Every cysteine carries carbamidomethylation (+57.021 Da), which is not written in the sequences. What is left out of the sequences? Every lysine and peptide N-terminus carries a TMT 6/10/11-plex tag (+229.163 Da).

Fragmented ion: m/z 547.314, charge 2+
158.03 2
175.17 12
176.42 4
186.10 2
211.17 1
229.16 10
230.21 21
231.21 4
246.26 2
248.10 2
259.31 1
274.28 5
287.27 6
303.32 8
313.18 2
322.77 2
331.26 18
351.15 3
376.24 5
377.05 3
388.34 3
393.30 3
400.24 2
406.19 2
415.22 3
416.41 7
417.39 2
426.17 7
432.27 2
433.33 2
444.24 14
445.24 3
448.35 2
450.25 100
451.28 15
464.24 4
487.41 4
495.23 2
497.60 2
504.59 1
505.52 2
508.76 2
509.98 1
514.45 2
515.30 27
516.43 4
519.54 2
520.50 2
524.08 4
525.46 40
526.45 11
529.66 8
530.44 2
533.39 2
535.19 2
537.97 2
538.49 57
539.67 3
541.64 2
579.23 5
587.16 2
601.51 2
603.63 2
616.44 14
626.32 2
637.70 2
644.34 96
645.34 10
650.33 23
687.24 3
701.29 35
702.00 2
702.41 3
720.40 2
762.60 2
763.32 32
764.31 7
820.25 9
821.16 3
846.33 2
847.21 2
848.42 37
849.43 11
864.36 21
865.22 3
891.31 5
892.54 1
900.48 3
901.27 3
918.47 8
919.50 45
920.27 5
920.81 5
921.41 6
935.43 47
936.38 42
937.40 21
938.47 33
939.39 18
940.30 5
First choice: TLAEGFAR (very strong, 99%)
Mods: only the fixed ones | Molecular formula: C46[13C]4H81N12[15N]O14 | Monoisotopic mass: 1092.6130 Da | Matched intensity: 55% | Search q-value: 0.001 | Measured neutral mass: 1092.613 Da
Ion assignments:
175.17  y1
229.16  y2-NH3
331.26  b1
376.24  y3-NH3
393.30  y3
426.17  b2-H2O
444.24  b2
445.24  b2 isotope
450.25  y4
451.28  y4 isotope
515.30  b3
516.43  b3 isotope
538.49  parent-H2O 2+
579.23  y5
644.34  b4
645.34  b4 isotope
650.33  y6
701.29  b5
763.32  y7
764.31  y7 isotope
848.42  b6
849.43  b6 isotope
919.50  b7

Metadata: Organism(s): Paulinella chromatophora. Sample details: material: cells; channels: 10 differential centrifugation fractions plus whole cell lysate. Proteins were proteolysed with trypsin. Mass spectrometer Orbitrap Fusion Lumos, fragmentation CID. Fragment tolerance: 0.5 m/z.